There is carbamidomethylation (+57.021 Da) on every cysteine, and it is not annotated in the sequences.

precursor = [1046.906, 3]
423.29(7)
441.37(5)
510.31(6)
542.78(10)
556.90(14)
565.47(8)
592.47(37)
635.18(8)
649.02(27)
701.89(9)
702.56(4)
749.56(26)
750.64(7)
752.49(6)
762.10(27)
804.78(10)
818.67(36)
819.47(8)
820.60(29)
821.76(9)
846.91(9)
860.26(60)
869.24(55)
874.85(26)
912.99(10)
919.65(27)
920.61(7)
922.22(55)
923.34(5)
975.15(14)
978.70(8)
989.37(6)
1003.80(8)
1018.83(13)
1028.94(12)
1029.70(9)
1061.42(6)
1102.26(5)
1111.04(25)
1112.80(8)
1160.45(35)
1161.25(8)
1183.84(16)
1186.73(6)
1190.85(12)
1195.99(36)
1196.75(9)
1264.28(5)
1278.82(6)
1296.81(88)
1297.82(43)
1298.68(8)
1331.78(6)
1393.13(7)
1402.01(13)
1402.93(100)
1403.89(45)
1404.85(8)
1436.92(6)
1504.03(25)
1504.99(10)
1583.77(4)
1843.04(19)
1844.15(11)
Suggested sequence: ALVQIHHGGAQALPELTPDGDVVAPSPISLK(+8)
How sure: highly likely, 90%
Mods: a heavy SILAC label on K31; Chemical formula: C134[13C]6H228N36[15N]2O43; Intensity explained: 83%; Bond coverage: 14 of 30; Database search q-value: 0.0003; Protein match: NADH-dependent flavin oxidoreductase (NWMN_0826, A0A0H3KBS1); Residues: 101-131; Taxon: Staphylococcus aureus; Residues the ladder does not order: A1-Q11, P14-E15, P18-D19, P25-S26, P27-I28, S29-K31
Assigned peaks: {"b11²⁺": 556.90, "y5": 565.47, "b12²⁺": 592.47, "b13²⁺": 649.02, "y14²⁺ or b21-H2O³⁺": 701.89, "y7": 749.56, "y7 13C": 750.64, "y15²⁺": 752.49, "b15²⁺": 762.10, "b16²⁺": 818.67, "y8": 820.60, "y8 13C": 821.76, "b17-H2O²⁺": 860.26, "b17²⁺": 869.24, "y18-H2O²⁺": 912.99, "y9": 919.65, "y9 13C": 920.61, "y18²⁺": 922.22, "b19²⁺": 975.15, "y19²⁺": 978.70, "b20²⁺": 1003.80, "y10": 1018.83, "b21²⁺": 1061.42, "b22²⁺": 1111.04, "b11": 1112.80, "b23²⁺": 1160.45, "b12": 1183.84, "b24-H2O²⁺": 1186.73, "y12": 1190.85, "b24²⁺": 1195.99, "b13": 1296.81, "b13 13C": 1297.82, "b28²⁺": 1393.13, "y14": 1402.93, "y14 13C": 1403.89, "y15": 1504.03, "y15 13C": 1504.99, "y18": 1843.04, "y18 13C": 1844.15}

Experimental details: The sample is from Staphylococcus aureus subsp. aureus str. Newman. Sample conditions: strain: Newman; material: cells; medium: chemically defined medium without methionine; treatment: methionine addition after methionine deprivation; dose: 10 mM methionine. Digestion of the proteins employed trypsin. Fragments were measured at unit resolution, so match them within 0.5 m/z.